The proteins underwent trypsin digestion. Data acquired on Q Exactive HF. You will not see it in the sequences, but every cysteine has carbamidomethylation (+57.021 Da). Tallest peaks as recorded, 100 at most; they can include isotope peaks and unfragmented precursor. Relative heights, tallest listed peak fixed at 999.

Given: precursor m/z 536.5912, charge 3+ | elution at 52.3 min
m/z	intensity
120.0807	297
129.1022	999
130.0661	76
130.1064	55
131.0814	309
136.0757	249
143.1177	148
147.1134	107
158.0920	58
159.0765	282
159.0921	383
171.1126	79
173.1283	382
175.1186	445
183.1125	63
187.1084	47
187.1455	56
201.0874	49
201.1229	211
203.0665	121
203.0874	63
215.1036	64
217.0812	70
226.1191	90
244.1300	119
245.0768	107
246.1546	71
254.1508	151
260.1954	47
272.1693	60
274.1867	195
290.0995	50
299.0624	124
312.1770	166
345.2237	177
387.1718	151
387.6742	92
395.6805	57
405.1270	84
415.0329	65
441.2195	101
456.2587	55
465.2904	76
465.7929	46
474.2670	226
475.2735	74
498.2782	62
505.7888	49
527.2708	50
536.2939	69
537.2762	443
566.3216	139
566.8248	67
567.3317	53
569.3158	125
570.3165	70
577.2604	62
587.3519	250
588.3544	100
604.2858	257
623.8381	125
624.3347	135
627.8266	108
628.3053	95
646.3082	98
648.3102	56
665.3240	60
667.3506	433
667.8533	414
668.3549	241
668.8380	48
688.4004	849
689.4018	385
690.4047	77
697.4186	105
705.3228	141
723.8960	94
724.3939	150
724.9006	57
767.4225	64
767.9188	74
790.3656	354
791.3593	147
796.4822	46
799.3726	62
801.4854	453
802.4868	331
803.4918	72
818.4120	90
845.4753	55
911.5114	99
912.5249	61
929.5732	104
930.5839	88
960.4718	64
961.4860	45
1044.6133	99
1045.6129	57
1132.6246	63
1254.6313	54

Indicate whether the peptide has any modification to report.
None to report.

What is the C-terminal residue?
R (arginine).

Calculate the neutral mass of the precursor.
Applying (m/z − 1.00728) × 3 yields 1606.752 Da.

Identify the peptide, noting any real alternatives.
{"KDFDAAGIWYEHR": 0.99}

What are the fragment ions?
120.0807 is Imm-F, 136.0757 is Imm-Y, 158.0920 is y1-17, 159.0921 is Imm-W, 175.1186 is y1, 226.1191 is b2-18, 244.1300 is b2, 312.1770 is y2, 387.1718 is y5-17^2, 387.6742 is y5-17^2 isotope, 395.6805 is y5^2, 441.2195 is y3, 577.2604 is b5, 604.2858 is y4, 648.3102 is b6, 705.3228 is b7, 790.3656 is y5, 818.4120 is b8, 960.4718 is y7

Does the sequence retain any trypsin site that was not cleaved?
1, after K1.